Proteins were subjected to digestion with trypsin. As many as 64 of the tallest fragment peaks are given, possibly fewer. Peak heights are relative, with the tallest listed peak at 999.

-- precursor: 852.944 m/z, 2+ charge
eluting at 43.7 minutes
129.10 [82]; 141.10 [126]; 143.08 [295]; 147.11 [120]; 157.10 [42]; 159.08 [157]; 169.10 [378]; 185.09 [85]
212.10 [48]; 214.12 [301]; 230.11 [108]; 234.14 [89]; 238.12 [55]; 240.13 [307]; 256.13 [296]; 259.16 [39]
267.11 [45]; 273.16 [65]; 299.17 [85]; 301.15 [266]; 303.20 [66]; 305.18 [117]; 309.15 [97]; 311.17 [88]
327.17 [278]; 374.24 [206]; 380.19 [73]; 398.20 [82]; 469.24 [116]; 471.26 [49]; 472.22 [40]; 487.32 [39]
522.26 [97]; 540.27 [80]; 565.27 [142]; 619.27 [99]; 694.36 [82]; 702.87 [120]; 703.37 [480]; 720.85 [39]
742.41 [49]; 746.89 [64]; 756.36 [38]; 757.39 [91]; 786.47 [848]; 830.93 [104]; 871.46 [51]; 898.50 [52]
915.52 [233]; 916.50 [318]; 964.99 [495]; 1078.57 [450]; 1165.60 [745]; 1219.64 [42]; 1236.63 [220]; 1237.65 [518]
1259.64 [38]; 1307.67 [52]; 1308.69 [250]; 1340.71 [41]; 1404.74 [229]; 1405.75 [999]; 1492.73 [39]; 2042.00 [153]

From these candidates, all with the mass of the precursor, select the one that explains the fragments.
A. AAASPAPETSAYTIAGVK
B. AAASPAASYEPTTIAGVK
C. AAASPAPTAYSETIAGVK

Best fit: B

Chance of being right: 99%
Annotated peaks:
129.10: y1-H2O+
141.10: internal-PA-CO
143.08: b2+
147.11: y1+
157.10: internal-GV
159.08: internal-AS
169.10: internal-PA
185.09: internal-SP
212.10: internal-AAS-H2O
214.12: b3+
230.11: internal-AAS
238.12: internal-ASP-H2O
240.13: internal-PAA
256.13: internal-ASP
273.16: a4+
301.15: b4+
303.20: y3+
327.17: internal-AASP
374.24: y4+
380.19: b5-H2O+
398.20: b5+
469.24: b6+
487.32: y5+
522.26: b7-H2O+
540.27: b7+
619.27: internal-PAASYE
694.36: y14-NH3++
702.87: y14++
786.47: y8+
898.50: y9-NH3+
915.52: y9+
1078.57: y10+
1165.60: y11+
1219.64: y12-NH3+
1236.63: y12+
1307.67: y13+
1404.74: y14+